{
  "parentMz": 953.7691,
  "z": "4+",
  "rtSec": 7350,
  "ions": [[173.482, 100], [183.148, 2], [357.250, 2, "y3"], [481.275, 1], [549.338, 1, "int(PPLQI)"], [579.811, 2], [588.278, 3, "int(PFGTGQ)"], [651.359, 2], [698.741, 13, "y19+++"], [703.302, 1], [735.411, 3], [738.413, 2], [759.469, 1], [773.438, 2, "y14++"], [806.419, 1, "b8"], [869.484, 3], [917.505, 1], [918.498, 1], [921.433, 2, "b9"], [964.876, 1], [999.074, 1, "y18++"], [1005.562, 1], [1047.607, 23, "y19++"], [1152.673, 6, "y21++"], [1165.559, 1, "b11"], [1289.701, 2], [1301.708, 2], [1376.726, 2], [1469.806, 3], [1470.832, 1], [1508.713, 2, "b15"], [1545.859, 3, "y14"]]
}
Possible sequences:
1) LSSSFGNLDPFGTGQPLPPLQIPQQTAQHSVVLPLK (weak)
Measured neutral mass: 3811.047 Da

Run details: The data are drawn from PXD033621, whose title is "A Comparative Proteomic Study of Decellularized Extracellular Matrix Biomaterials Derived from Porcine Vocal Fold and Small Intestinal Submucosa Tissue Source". Taxonomy: Sus scrofa. Proteolytic enzyme: trypsin. Data acquired on Orbitrap Fusion.